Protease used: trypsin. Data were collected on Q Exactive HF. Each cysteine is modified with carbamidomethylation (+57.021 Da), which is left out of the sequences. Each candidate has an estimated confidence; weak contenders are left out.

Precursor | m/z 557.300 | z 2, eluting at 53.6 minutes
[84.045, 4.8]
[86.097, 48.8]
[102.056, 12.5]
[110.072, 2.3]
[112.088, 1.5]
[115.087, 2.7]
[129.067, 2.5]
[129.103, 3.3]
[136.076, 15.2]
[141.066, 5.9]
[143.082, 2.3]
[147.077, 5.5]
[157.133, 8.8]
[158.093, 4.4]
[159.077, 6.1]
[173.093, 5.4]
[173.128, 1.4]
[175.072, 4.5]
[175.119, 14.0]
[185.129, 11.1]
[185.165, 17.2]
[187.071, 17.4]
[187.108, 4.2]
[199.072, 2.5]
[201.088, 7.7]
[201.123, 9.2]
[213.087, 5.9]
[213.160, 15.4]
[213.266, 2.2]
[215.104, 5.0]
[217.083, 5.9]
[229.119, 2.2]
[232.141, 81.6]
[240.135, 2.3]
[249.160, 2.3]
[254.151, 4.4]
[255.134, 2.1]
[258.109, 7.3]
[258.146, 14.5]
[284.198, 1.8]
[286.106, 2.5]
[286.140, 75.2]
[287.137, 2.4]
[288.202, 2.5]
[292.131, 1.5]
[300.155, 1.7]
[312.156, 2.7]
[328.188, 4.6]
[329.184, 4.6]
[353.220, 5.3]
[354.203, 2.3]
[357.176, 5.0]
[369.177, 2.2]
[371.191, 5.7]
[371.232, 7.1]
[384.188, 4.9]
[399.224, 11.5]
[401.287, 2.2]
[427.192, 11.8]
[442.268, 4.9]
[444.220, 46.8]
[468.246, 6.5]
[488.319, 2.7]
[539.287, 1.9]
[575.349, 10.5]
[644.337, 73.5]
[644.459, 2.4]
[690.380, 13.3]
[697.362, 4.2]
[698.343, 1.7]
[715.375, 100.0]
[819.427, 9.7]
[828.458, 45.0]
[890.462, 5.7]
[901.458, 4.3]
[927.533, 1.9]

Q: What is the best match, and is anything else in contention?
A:
* ADVLASLPDGR (prob. 0.99)

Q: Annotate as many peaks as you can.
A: y(7)+ 715.375, y(2)+ 232.141, b(3)+ 286.140, y(6)+ 644.337, imm L/I 86.097, y(4)+ 444.220, y(8)+ 828.458, b(2)+ 187.071, int VL-CO 185.165, int VL 213.160, a(3)+ 258.146, y(1)+ 175.119, y(4)-NH3+ 427.192, b(4)+ 399.224, int LA 185.129, int SL 201.123, int LA-CO 157.133, a(4)+ 371.232, a(2)+ 159.077, int PD 213.087, int DV 215.104, int DVL 328.188, y(1)-NH3+ 158.093, y(7)-H2O+ 697.362, int DV-CO 187.108, b(6)-H2O+ 539.287, y(9)+ 927.533, int VLA 284.198, y(7)-NH3+ 698.343, imm R-NH3 112.088, int SL-CO 173.128

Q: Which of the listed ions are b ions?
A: b2, b3 and b4.